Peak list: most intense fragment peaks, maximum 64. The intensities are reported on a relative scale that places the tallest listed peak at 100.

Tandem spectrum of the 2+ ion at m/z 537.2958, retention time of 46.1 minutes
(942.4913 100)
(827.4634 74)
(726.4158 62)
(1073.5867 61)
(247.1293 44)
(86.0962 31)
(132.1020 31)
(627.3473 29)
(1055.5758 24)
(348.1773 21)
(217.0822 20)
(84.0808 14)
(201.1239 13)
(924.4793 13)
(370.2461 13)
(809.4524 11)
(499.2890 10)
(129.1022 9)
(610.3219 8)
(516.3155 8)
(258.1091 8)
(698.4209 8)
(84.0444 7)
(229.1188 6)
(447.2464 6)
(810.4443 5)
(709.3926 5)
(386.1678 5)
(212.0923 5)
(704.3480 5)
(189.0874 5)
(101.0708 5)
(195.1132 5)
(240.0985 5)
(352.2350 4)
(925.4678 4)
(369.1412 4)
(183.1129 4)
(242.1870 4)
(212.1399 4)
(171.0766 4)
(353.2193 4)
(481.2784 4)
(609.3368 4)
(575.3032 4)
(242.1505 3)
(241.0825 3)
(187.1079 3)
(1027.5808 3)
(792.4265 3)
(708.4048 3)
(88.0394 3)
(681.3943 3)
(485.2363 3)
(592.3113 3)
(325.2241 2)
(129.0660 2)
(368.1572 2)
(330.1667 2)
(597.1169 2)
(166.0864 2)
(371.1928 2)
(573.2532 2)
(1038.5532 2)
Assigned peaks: y1 at 132.10, y2 at 247.13, y3 at 348.18, y4 at 447.25, y5 at 575.30, y6 at 704.35, b2 at 242.19, b3 at 370.25, b4 at 499.29, b5 at 627.35, b6 at 726.42, b7 at 827.46, b8 at 942.49, y2-H2O at 229.12, y3-H2O at 330.17, b3-H2O at 352.24, b3-NH3 at 353.22, b4-H2O at 481.28, b5-H2O at 609.34, b5-NH3 at 610.32, b6-H2O at 708.40, b6-NH3 at 709.39, b7-H2O at 809.45, b7-NH3 at 810.44, b8-H2O at 924.48, b8-NH3 at 925.47, a6 at 698.42, precursor at 1073.59, int(VT-H2O) at 183.11, int(TD-CO) at 189.09, int(VT) at 201.12, int(TD) at 217.08, int(QE-H2O) at 240.10, int(LQ) at 242.15, int(QE) at 258.11, int(QEQ-H2O) at 368.16, int(LQE) at 371.19, int(QEQ) at 386.17, int(QEQV) at 485.24, imm(E-H2O) at 84.04, imm(K-NH3) at 84.08, imm(L/I) at 86.10, imm(D) at 88.04, imm(Q) at 101.07
Peptide call: KLQEQVTDL
Est. probability: 0.99
Modified residues: none; Molecular formula: C46H80N12O17; Precursor mass error: +0.6 ppm; Explained intensity: 88%; Protein match: Nucleoprotein TPR (TPR, P12270); Location: 699-707; Taxon: Homo sapiens; Precursor neutral mass: 1072.577 Da; Residues the ladder does not order: K1-L2

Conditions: The biological source of the sample is Homo sapiens. No digest: the peptides were measured without adding a protease. Acquisition instrument: Orbitrap Fusion.